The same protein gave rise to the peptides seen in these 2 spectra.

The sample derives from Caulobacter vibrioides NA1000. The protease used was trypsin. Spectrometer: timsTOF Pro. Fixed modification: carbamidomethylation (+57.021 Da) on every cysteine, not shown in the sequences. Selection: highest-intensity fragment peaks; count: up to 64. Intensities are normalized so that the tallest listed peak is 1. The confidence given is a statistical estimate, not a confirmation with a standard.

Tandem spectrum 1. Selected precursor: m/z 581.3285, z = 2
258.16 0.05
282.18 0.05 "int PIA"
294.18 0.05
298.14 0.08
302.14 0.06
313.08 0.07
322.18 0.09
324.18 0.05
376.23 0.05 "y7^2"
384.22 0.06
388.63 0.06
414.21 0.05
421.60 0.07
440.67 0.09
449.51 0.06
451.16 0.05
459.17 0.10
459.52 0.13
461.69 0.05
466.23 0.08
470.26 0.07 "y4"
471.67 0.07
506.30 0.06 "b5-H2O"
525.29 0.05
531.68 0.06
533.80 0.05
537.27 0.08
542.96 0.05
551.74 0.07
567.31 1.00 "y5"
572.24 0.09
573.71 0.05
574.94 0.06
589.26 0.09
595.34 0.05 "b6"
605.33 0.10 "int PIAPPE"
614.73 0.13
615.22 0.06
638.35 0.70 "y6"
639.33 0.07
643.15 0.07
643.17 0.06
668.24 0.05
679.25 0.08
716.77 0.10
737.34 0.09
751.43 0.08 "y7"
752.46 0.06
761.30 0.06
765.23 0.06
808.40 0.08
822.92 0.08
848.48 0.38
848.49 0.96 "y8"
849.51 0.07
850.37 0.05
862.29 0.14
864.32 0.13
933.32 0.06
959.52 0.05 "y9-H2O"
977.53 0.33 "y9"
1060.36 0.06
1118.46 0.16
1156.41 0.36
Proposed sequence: AIEPIAPPEPK (0.99)

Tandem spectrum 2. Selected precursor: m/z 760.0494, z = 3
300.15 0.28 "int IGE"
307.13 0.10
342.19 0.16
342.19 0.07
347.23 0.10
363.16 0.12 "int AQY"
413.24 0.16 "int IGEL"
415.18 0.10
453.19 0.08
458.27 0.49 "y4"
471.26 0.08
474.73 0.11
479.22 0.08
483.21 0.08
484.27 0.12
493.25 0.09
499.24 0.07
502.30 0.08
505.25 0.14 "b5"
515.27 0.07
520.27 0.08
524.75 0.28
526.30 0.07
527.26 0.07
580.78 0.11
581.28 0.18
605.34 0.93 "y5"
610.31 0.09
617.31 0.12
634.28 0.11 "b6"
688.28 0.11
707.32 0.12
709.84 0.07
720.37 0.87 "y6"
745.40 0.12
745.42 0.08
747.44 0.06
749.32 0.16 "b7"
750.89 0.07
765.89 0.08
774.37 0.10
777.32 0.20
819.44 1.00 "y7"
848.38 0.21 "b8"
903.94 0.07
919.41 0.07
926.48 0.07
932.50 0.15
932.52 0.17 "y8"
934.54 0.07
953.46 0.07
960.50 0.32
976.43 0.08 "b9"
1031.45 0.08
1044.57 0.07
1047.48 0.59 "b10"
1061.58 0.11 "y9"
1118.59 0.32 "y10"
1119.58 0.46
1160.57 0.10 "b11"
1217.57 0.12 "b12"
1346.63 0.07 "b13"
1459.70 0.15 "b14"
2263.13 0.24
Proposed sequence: AAAQYEDVQAIGELVDFPSVR (0.99)

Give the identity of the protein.
DUF2939 domain-containing protein (CCNA_02608, A0A0H3CA78).

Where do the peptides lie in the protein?
AAAQYEDVQAIGELVDFPSVR (35-55), AIEPIAPPEPK (87-97).

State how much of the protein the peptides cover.
Of 192 residues, they cover 32 (17%).